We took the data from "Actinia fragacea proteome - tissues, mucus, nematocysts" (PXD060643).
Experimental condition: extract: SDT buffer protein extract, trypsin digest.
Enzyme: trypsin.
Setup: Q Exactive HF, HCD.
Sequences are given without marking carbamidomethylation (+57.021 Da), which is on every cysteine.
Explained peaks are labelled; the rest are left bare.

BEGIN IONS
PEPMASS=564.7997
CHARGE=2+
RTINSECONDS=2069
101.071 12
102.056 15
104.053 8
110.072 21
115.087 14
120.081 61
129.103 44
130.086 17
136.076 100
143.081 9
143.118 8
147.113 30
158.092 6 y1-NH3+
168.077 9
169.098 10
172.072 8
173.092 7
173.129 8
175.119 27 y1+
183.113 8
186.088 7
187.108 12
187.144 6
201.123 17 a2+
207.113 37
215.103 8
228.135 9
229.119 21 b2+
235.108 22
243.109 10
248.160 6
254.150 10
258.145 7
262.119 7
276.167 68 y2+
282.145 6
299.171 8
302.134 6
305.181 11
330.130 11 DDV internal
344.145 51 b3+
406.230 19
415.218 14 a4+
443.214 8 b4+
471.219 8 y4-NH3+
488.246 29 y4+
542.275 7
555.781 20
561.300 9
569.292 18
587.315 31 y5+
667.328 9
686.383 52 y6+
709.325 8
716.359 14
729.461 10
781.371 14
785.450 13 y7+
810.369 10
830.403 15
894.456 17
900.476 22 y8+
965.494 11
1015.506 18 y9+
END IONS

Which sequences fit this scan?
IDDVVVPDTR (confidence 99%)

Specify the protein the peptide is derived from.
Titin-like (LOC116304391, A0A6P8ISM0, Actinia tenebrosa), residues 1112 to 1121.

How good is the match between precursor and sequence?
Calculation gives m/z 564.7984, hence an error of +2.3 ppm.

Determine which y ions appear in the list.
y1, y2, y4, y5, y6, y7, y8 and y9.